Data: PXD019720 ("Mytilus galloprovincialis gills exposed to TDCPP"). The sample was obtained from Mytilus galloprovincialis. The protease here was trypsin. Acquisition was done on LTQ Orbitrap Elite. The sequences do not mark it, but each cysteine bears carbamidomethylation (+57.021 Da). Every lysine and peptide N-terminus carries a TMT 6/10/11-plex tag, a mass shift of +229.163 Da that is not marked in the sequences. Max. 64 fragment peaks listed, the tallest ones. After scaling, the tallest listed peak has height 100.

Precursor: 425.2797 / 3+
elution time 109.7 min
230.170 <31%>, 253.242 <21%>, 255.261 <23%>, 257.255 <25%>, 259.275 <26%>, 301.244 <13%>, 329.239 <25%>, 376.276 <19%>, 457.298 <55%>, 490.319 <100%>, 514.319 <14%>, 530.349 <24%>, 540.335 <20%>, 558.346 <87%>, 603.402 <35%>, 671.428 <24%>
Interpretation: VQTLINK
Match probability: 0.99
Modifications: only the fixed ones
Intensity explained: 80%
Backbone bonds with an ion: 6 of 6
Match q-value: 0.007
Organism: Mytilus galloprovincialis
Observed mass: 1272.817 Da
Peak assignments: y2 (490.319), b3 (558.346), b2 (457.298), y3 (603.402), tag ion (230.170), b1 (329.239), a3 (530.349), b4 (671.428), b3-H2O (540.335), y1 (376.276), a1 (301.244)